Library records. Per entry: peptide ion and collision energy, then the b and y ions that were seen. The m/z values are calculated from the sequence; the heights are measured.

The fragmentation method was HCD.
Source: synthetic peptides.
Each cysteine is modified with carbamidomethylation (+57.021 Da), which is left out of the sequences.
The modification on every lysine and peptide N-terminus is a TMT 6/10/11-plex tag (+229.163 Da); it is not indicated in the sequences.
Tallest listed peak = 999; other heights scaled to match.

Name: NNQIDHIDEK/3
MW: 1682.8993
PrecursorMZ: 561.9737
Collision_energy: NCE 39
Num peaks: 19
344.2131 80 b1
376.2757 230 y1
435.7478 140 y5^2
458.2561 130 b2
476.2459 380 b6^2
493.2612 20 y6^2
505.3183 470 y2
532.7880 30 b7^2
549.8033 10 y7^2
586.3146 450 b3
590.3014 90 b8^2
620.3453 989 y3
670.8540 10 y9^2
699.3987 160 b4
733.4293 400 y4
814.4257 999 b5
870.4882 80 y5
951.4846 60 b6
985.5152 60 y6

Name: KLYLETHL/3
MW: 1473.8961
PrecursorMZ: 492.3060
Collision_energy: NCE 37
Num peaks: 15
132.1019 20 y1
269.1608 170 y2
294.2177 40 b1^2
350.7597 100 b2^2
370.2085 30 y3
432.2914 350 b3^2
488.8334 310 b4^2
553.3547 999 b5^2
587.4281 20 b1
603.8785 450 b6^2
672.4080 10 b7^2
700.5121 10 b2
863.5755 10 b3
976.6595 10 b4
1105.7021 20 b5

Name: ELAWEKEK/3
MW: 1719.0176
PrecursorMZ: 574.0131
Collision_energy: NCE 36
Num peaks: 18
359.2128 999 b1
376.2757 629 y1
431.7917 699 y3^2
472.2969 549 b2
496.3130 270 y4^2
505.3183 340 y2
543.3340 699 b3
589.3527 529 y5^2
608.3605 190 b6^2
624.8713 679 y6^2
672.8818 330 b7^2
681.4133 879 y7^2
729.4133 290 b4
858.4559 400 b5
862.5762 120 y3
991.6188 140 y4
1177.6981 110 y5
1248.7352 40 y6

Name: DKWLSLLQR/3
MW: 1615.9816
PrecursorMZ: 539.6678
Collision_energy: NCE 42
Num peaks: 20
175.1190 679 y1
303.1775 70 y2
345.1971 310 b1
351.7312 150 b2^2
416.2616 90 y3
444.7708 310 b3^2
501.3128 350 b4^2
529.3456 90 y4
544.8289 999 b5^2
601.3709 350 b6^2
616.3777 280 y5
636.9031 270 y8^2
657.9129 110 b7^2
721.9422 120 b8^2
729.4617 190 y6
888.5344 40 b3
915.5411 160 y7
1001.6184 20 b4
1088.6505 40 b5
1201.7345 20 b6

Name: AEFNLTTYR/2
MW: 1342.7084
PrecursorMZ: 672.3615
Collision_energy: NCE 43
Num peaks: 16
175.1190 969 y1
301.2073 410 b1
338.1823 230 y2
430.2499 799 b2
439.2299 120 y3
522.2615 20 y8^2
540.2776 100 y4
577.3184 450 b3
653.3617 70 y5
691.3613 999 b4
767.4046 50 y6
804.4453 200 b5
905.4930 70 b6
914.4730 130 y7
1006.5406 10 b7
1043.5156 50 y8

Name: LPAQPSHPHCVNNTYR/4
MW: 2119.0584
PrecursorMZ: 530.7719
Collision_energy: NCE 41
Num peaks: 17
175.1190 250 y1
338.1823 50 y2
343.2543 999 b1
439.2299 40 y3
440.3070 120 b2
511.3441 519 b3
532.2405 100 y8^2
553.2729 80 y4
580.7669 50 y9^2
597.8327 20 b9^2
639.4027 100 b4
667.3158 160 y5
766.3842 80 y6
823.4875 20 b6
926.4149 220 y7
1063.4738 90 y8
1160.5266 320 y9

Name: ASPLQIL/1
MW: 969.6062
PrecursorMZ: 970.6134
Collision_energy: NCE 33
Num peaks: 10
132.1019 20 y1
301.2073 320 b1
373.2445 30 y3
388.2393 759 b2
485.2921 30 b3
583.3813 100 y5
598.3762 400 b4
670.4134 40 y6
726.4348 999 b5
839.5188 400 b6